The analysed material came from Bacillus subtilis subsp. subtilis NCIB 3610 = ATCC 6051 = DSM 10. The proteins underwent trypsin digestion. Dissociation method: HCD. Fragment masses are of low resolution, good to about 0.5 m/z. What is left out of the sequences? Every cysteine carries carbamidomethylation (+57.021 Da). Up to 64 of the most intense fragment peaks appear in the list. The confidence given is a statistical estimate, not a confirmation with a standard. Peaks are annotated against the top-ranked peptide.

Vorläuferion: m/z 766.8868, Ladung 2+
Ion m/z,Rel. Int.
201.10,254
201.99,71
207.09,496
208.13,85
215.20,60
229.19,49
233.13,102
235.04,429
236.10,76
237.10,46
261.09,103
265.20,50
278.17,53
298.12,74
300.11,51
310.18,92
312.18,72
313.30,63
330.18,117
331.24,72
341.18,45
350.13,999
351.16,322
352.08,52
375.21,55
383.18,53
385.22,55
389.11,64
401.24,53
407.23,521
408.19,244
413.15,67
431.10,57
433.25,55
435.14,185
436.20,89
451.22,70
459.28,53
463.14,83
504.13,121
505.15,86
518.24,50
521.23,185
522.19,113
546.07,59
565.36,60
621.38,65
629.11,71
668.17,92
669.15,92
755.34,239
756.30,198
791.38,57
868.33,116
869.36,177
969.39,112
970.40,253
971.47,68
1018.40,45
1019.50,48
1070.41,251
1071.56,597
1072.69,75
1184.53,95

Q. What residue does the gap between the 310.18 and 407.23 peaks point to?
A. They sit 97.05 apart, and that matches proline (P) (residue mass 97.05).

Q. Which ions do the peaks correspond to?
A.
310.18  y2 +YK
407.23  y3 +P
521.23  y4 +N
668.17  y5 +F
755.34  y6 +S
868.33  y7 +L
969.39  y8 +T
1070.41  y9 +T
235.04  b2 +YA
350.13  b3 +D
463.14  b4 +I
389.11  y3-H2O
504.13  y4-NH3
207.09  a2
435.14  a4
351.16  b3 M+1

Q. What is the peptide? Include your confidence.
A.
1. YADITTLSFNPYK (confidence 99%)

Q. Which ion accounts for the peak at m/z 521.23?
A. That peak, m/z 521.23, is y4: the last 4 residues (NPYK), charge 1+.